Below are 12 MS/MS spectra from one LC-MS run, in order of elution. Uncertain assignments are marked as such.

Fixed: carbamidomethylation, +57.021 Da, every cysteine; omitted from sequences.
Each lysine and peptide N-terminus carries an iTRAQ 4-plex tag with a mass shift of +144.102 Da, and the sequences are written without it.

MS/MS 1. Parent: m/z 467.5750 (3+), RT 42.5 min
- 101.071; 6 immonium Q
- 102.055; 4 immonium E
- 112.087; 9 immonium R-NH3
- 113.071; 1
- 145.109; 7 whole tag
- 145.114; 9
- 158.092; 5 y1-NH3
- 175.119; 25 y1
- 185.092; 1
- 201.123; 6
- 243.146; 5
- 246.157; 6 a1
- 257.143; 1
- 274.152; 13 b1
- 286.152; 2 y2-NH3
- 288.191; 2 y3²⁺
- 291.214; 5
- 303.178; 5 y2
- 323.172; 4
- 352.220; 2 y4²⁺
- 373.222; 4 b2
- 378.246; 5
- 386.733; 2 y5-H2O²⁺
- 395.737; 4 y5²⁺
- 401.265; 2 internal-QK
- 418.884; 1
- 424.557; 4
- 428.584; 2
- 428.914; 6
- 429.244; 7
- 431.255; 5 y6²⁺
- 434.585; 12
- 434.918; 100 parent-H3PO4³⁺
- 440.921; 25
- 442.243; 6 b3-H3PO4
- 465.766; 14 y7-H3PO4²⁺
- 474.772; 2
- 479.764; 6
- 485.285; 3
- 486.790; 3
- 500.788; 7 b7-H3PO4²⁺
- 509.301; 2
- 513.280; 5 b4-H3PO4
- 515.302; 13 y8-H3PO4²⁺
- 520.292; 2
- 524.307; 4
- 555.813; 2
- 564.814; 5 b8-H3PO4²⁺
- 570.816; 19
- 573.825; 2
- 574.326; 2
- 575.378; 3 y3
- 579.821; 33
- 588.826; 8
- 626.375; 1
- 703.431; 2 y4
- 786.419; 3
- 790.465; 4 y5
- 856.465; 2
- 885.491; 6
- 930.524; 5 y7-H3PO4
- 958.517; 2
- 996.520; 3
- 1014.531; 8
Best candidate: EVS[+79.9663]ASQKQR (99%)
Intensity explained: 56%; Protein: A-kinase anchor protein 12 (Akap12, Q9WTQ5); Precursor neutral mass: 1399.703 Da

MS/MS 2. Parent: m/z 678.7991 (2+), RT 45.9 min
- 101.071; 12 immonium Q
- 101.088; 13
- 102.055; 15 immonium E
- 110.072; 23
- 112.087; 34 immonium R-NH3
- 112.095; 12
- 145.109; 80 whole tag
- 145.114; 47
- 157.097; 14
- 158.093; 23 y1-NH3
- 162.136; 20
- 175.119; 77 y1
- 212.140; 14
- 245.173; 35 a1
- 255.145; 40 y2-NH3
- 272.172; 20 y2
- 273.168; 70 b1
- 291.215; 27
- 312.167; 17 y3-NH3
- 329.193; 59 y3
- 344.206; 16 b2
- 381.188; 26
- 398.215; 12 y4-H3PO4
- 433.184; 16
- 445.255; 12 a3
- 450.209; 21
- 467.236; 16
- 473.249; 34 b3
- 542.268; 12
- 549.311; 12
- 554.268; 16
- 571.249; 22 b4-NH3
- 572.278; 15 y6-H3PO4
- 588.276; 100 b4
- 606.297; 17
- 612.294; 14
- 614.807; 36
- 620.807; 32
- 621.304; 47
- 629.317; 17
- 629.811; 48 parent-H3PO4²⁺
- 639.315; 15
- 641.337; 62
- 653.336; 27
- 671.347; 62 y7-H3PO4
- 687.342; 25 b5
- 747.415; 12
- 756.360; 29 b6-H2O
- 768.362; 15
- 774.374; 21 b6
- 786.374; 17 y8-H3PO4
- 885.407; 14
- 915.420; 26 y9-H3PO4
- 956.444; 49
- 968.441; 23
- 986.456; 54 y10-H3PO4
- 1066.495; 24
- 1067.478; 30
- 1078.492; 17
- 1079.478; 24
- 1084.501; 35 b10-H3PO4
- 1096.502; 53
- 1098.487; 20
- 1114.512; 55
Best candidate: QAEDVSSS[+79.9663]GPR (90%)
Intensity explained: 53%; Protein: FK506-binding protein 15 (Fkbp15, Q6P9Q6); Precursor neutral mass: 1355.584 Da

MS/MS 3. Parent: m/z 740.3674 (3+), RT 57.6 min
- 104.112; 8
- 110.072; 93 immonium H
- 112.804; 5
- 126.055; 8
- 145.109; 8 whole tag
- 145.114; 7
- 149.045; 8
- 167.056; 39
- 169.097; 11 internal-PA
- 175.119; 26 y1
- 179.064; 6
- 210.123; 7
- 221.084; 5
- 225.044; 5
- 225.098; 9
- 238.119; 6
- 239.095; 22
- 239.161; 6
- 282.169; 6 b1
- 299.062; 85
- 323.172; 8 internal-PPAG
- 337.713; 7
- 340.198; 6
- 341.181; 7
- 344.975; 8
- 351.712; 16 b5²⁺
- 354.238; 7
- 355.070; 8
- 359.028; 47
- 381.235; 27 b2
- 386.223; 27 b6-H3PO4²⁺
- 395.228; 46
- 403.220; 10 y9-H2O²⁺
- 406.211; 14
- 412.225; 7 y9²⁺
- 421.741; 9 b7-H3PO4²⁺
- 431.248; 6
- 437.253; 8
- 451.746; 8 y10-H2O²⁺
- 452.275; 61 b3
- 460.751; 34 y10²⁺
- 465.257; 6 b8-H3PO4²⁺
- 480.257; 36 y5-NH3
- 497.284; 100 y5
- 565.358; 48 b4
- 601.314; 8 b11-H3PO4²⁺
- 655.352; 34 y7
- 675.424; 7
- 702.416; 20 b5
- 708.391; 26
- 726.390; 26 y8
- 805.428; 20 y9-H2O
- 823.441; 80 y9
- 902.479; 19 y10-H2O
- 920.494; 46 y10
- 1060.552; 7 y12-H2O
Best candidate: HVALHS[+79.9663]ASNGTPPAGTPPGAR (75%); HVALHSASNGT[+79.9663]PPAGTPPGAR (20%); HVALHSAS[+79.9663]NGTPPAGTPPGAR (5%)
The fragments leave the site open.
Protein: Zinc finger and BTB domain-containing protein 20 (Zbtb20, Q8K0L9); Precursor neutral mass: 2218.080 Da

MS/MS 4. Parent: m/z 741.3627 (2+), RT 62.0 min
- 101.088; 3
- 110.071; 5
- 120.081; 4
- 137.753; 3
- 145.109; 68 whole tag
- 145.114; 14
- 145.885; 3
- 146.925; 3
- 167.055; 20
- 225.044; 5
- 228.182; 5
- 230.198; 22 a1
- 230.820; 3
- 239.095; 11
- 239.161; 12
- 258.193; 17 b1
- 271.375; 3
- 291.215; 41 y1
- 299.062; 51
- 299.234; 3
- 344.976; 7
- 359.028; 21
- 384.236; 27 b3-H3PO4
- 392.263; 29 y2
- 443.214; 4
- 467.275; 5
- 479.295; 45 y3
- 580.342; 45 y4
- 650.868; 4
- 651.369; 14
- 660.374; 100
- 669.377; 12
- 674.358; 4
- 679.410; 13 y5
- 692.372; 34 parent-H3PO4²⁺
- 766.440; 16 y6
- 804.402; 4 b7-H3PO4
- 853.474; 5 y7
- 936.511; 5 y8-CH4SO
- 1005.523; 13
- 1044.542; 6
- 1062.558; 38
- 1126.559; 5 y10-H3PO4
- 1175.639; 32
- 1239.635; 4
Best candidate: IGS[+79.9663]M[+15.9949]SSVTSTK (99%)
Intensity explained: 48%; Protein: Protein ITPRID2 (Itprid2, Q922B9); Precursor neutral mass: 1480.711 Da

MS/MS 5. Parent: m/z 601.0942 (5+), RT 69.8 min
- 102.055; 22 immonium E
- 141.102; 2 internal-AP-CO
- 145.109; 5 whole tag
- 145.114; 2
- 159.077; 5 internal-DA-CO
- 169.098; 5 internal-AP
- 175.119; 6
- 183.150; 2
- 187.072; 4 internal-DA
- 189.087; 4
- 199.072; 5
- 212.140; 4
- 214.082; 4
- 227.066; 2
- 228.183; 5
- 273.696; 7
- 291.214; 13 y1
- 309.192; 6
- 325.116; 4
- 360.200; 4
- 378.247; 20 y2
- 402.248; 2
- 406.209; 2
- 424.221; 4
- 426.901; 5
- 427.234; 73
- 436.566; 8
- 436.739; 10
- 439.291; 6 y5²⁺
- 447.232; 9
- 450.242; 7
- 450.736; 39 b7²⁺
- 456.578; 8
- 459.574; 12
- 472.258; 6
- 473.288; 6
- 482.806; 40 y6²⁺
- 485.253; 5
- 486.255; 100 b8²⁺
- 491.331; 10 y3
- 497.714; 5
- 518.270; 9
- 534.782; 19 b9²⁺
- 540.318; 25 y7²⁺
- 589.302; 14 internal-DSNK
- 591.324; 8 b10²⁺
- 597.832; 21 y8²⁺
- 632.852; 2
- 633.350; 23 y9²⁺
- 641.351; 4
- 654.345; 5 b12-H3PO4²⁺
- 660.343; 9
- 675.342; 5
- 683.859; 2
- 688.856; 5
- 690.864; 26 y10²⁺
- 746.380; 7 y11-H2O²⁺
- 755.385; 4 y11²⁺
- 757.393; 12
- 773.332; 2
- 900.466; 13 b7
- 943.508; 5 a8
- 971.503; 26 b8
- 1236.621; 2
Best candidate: TARPNSEAPLS[+79.9663]GSEDADDSNKLSK (90%); TARPNSEAPLSGS[+79.9663]EDADDSNKLSK (10%)
The fragments leave the site open.
Intensity explained: 63%; Protein: Eukaryotic translation initiation factor 5B (Eif5b, Q05D44); Precursor neutral mass: 3000.435 Da

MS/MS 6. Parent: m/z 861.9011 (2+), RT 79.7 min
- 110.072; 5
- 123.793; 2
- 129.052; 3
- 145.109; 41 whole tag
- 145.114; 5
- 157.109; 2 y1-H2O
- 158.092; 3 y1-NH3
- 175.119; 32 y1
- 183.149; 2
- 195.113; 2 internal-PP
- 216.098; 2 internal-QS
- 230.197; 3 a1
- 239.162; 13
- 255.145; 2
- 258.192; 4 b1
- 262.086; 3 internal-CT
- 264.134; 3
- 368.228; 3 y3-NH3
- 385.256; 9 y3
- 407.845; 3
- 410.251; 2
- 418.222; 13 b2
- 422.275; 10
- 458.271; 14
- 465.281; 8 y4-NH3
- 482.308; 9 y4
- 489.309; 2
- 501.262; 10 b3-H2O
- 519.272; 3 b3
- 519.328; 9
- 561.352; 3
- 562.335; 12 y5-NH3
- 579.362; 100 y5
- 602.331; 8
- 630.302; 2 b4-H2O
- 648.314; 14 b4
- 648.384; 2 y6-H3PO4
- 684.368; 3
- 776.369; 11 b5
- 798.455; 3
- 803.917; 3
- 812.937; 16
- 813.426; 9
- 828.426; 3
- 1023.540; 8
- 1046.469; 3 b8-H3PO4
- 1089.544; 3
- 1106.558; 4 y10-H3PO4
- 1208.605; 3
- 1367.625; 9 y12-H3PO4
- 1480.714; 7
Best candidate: ICTEQSNS[+79.9663]PPPIR (90%); ICTEQS[+79.9663]NSPPPIR (5%)
The fragments leave the site open.
Intensity explained: 68%; Protein: Tyrosine-protein phosphatase non-receptor type 14 (Ptpn14, Q62130); Precursor neutral mass: 1721.788 Da

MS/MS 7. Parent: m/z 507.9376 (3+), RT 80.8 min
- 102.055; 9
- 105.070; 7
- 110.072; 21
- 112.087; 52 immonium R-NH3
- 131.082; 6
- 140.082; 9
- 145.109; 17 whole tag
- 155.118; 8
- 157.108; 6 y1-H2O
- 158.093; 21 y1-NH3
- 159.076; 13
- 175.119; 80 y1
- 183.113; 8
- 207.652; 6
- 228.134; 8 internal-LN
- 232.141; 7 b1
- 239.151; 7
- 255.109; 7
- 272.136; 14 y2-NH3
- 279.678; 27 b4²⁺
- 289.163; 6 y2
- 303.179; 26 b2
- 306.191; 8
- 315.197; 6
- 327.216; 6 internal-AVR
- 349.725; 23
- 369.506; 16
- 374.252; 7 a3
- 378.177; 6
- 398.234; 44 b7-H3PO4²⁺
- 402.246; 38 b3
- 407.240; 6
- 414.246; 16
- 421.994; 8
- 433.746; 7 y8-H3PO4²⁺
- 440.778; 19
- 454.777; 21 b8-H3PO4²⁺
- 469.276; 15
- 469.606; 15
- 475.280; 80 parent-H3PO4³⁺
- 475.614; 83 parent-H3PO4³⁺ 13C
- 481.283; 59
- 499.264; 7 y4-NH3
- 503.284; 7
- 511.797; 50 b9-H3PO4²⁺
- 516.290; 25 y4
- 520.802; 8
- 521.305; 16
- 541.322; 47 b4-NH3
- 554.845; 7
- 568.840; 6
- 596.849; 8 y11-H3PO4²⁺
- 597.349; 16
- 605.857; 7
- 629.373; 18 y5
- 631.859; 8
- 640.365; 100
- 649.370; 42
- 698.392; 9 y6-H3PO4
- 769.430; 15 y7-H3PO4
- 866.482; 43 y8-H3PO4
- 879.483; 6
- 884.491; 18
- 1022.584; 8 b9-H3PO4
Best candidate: SAVRPAS[+79.9663]LNLNR (99%)
Intensity explained: 59%; Protein: Dedicator of cytokinesis protein 7 (Dock7, Q8R1A4); Precursor neutral mass: 1520.791 Da

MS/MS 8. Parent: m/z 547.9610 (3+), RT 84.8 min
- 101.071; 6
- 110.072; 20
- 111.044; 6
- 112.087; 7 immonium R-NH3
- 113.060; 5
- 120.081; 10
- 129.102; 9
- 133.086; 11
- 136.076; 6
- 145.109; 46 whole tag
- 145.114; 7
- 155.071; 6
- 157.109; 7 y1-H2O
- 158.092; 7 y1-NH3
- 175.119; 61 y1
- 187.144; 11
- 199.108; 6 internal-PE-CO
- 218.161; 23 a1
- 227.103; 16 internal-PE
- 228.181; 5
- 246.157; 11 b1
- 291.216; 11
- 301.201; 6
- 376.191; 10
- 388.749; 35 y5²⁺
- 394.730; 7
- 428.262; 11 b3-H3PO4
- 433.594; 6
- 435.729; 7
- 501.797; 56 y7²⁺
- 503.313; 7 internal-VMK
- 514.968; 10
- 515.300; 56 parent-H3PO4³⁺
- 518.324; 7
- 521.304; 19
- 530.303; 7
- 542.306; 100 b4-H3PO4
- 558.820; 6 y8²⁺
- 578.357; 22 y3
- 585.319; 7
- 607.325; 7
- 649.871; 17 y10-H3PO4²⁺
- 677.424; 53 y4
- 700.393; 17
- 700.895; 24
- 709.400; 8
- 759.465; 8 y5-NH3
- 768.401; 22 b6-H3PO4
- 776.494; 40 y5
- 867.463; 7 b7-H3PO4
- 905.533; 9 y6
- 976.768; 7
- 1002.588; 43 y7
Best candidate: TIS[+79.9663]NPEVVMKR (98%)
Intensity explained: 72%; Protein: Afadin (Afdn, Q9QZQ1); Precursor neutral mass: 1640.861 Da

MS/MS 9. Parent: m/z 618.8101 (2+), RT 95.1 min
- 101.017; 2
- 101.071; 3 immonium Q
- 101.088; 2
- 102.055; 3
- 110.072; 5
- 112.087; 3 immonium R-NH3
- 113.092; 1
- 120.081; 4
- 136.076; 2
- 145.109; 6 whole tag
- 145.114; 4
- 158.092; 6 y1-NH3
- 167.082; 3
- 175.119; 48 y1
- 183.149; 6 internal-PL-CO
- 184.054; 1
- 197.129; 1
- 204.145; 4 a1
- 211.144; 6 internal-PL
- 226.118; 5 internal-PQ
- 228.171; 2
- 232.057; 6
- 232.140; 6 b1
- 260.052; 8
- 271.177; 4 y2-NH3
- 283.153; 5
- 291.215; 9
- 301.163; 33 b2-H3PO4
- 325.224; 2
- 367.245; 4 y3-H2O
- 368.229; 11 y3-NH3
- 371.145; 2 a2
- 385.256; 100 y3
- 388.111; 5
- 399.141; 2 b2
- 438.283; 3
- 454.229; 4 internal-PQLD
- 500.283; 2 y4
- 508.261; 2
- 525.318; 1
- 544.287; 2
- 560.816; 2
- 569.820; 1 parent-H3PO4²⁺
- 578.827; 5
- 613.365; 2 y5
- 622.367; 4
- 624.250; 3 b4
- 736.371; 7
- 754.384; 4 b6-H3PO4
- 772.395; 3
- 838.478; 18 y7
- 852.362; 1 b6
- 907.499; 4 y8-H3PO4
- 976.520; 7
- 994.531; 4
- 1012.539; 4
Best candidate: SS[+79.9663]PQLDPLR (99%)
Intensity explained: 72%; Protein: Protein LSM14 homolog A (Lsm14a, Q8K2F8); Precursor neutral mass: 1235.606 Da

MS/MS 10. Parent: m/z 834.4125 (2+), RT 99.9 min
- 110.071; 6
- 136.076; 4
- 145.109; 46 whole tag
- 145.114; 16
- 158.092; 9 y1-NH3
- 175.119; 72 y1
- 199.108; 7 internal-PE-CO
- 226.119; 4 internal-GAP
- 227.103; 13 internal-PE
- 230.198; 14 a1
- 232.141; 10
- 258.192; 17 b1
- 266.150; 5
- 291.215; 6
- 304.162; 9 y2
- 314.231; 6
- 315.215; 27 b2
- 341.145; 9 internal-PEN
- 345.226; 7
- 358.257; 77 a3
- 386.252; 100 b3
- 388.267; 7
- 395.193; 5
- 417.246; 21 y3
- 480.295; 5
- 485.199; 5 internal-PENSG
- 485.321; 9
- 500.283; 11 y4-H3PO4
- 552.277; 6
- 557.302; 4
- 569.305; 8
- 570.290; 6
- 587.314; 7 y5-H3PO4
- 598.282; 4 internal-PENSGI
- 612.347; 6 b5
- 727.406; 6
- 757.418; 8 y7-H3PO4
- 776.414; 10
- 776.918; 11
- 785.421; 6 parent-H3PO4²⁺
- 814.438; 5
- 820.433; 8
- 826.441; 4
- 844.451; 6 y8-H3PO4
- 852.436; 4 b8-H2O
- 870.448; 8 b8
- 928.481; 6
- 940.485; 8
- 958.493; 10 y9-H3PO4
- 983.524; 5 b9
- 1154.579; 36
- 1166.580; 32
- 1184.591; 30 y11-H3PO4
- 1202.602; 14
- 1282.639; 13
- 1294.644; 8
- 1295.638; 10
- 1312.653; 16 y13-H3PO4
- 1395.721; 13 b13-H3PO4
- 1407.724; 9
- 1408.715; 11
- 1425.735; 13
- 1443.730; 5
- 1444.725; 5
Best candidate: LGAPENSGIST[+79.9663]LER (90%); LGAPENSGIS[+79.9663]TLER (5%)
The fragments leave the site open.
Intensity explained: 64%; Protein: FERM, ARHGEF and pleckstrin domain-containing protein 1 (Farp1, F8VPU2); Precursor neutral mass: 1666.810 Da

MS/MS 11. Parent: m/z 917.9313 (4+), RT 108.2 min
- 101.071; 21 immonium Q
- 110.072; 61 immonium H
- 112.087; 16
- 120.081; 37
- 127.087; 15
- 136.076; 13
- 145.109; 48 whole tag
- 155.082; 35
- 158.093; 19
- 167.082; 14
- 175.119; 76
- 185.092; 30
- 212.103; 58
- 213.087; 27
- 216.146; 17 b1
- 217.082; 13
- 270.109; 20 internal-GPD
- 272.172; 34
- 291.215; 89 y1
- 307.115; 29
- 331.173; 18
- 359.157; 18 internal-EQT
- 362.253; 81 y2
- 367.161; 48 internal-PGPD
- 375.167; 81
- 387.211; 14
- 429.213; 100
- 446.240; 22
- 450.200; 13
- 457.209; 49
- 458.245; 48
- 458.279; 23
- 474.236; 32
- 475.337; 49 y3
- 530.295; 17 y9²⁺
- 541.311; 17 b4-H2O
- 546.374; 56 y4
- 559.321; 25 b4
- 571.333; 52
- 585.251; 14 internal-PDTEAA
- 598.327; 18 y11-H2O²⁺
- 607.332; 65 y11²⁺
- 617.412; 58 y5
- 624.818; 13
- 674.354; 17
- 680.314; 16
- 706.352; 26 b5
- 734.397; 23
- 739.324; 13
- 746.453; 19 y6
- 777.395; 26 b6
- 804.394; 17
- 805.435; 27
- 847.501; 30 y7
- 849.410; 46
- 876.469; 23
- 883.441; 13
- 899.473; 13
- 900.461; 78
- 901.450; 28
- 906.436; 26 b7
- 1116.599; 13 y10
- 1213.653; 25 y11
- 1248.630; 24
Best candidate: ALETM[+15.9949]AEQTTDVVHS[+79.9663]PSTDTTPGPDTEAALAK (40%); ALETM[+15.9949]AEQT[+79.9663]TDVVHSPSTDTTPGPDTEAALAK (20%); ALETM[+15.9949]AEQTT[+79.9663]DVVHSPSTDTTPGPDTEAALAK (10%); ALETM[+15.9949]AEQTTDVVHSPSTDTT[+79.9663]PGPDTEAALAK (10%)
The fragments leave the site open.
Precursor neutral mass: 3667.696 Da

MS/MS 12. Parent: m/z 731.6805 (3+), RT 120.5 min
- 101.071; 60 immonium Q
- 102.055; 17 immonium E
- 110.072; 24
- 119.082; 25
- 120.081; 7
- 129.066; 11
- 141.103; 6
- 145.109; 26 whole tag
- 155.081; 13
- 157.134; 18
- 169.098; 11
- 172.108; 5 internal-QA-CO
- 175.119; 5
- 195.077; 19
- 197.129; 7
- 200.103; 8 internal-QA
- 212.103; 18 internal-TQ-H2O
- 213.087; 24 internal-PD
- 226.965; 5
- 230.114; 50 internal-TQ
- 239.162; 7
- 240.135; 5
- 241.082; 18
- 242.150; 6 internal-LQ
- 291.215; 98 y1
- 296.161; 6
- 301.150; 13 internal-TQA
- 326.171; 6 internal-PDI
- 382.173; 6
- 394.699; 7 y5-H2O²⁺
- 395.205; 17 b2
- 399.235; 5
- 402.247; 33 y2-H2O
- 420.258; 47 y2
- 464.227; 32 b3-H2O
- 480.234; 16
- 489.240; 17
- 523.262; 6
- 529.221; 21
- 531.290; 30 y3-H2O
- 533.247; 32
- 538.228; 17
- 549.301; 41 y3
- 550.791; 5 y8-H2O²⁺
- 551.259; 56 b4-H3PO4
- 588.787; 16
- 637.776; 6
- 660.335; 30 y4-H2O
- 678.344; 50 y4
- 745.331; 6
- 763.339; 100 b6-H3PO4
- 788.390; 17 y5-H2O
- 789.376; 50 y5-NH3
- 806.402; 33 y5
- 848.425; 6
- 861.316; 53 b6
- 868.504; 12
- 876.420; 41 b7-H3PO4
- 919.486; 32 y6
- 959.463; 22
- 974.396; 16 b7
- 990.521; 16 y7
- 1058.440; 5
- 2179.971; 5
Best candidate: SYSS[+79.9663]PDITQALQEEEK (55%); SYS[+79.9663]SPDITQALQEEEK (45%)
The fragments leave the site open.
Protein: Ubiquitin carboxyl-terminal hydrolase 8 (Usp8, Q80U87); Precursor neutral mass: 2192.020 Da

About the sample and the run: Source species: Mus musculus. Experimental condition: material: primary astrocytes; extract: singly phosphorylated peptides; fraction: 2. Protease used: trypsin. Source instrument: Q Exactive.